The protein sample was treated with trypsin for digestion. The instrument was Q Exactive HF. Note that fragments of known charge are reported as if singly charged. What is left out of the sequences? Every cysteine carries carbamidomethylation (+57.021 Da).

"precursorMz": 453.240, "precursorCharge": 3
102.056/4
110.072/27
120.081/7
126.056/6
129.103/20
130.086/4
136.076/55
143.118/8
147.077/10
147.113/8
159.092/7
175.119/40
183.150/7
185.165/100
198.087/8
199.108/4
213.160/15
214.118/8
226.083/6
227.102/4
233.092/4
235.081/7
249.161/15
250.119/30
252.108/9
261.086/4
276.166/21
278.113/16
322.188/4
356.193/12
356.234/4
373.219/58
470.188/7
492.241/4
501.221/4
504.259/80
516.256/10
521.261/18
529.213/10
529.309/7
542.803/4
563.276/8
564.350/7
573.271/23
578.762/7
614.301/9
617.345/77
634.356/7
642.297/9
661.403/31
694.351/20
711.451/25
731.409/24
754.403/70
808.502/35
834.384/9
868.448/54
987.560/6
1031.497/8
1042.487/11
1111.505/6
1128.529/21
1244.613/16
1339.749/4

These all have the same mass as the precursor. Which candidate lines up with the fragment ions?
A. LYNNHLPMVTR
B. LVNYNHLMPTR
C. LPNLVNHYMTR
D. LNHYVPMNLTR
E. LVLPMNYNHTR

B
b and y ions that find a matching peak: 5 for A, 12 for B, 3 for C, 3 for D and 5 for E.

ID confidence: secure, 99%
Annotated peaks: Imm-H at 110.07, Imm-Y at 136.08, y1 at 175.12, a2 at 185.17, internal-PT at 199.11, b2 at 213.16, internal-VN at 214.12, internal-NY-28 at 250.12, internal-NH at 252.11, y2 at 276.17, internal-NY at 278.11, y3-17 at 356.19, y3 at 373.22, y4 at 504.26, y8^2 at 516.26, internal-NYNH at 529.21, y9^2 at 573.27, y10-17^2 at 614.30, y5 at 617.35, y6 at 754.40, y7 at 868.45, y8 at 1031.50, y9-17 at 1128.53, y10 at 1244.61